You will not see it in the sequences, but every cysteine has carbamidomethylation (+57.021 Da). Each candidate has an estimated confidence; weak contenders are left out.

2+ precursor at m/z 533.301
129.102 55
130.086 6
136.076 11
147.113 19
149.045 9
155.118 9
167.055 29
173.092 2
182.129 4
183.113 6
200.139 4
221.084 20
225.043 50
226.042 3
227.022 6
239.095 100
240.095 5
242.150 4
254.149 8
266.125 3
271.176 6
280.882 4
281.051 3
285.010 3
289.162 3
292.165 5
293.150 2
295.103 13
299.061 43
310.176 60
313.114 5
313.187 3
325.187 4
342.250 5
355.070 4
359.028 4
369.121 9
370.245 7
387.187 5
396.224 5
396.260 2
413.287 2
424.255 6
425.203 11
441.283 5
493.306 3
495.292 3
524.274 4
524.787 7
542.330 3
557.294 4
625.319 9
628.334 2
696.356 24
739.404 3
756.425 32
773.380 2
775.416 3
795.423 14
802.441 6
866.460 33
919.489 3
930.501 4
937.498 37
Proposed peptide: KAAVATVDYK [0.99]
Calculated monoisotopic mass: 1064.5866 Da; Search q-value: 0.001; Residues the ladder does not order: none
Fragment annotation: 129.102: y1-H2O, 130.086: y1-NH3, 136.076: immonium Y, 147.113: y1, 173.092: internal AT, 182.129: b2-H2O, 183.113: b2-NH3, 200.139: b2, 242.150: internal AAV, 254.149: b3-NH3, 271.176: b3, 292.165: y2-H2O, 293.150: y2-NH3, 310.176: y2, 313.187: internal AAVA, 342.250: a4, 370.245: b4, 387.187: internal ATVD, 413.287: a5, 424.255: b5-NH3, 425.203: y3, 441.283: b5, 524.274: y4, 524.787: parent-NH3²⁺, 542.330: b6, 625.319: y5, 696.356: y6, 739.404: b8-NH3, 756.425: b8, 795.423: y7, 866.460: y8, 919.489: b9, 937.498: y9

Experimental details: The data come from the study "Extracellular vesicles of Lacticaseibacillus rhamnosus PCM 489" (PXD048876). Extracellular vesicles were isolated from Lacticaseibacillus rhamnosus PCM 489 grown on MRS agar and their protein cargo was identified by shotgun proteomics. This dataset holds the L. rhamnosus vesicle proteome; there is no comparison group within it. Conditions of this sample: organism: Lacticaseibacillus rhamnosus; strain: PCM 489; material: extracellular vesicles; medium: MRS agar. Cleavage enzyme: trypsin. Instrument for these spectra: Q Exactive HF.